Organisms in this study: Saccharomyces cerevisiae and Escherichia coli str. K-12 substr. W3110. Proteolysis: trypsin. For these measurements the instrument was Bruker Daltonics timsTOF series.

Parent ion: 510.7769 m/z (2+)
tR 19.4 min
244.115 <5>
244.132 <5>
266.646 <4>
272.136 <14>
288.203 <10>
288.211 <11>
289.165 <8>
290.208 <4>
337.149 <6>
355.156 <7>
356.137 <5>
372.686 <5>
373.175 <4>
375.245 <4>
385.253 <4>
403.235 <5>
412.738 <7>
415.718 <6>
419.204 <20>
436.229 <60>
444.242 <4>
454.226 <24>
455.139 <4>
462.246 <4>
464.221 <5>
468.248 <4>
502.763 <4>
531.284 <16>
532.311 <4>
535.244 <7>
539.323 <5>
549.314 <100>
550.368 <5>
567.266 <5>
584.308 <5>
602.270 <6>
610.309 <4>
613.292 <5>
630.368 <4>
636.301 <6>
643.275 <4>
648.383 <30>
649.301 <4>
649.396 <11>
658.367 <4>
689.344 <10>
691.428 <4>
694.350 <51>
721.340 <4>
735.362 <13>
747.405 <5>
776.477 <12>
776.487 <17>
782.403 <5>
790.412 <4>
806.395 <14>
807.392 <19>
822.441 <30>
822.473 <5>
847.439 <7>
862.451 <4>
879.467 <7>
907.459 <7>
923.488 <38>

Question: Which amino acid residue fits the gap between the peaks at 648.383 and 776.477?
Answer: Gap: 128.094 | Match: lysine (K) | Residue mass: 128.095

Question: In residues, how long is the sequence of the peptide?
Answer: Residue count: 9.

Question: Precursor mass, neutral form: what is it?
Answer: 1019.539 Da, the result of (m/z minus 1.00728) times 2.

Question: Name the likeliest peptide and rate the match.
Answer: EDKVIFGGR - very strong, 99%

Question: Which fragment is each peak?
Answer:
549.31,y5
436.23,y4
648.38,y6
454.23,b4-18
419.20,y4-17
272.14,y3-17
776.48,y7
289.17,y3
266.65,y5-17^2+
373.18,b3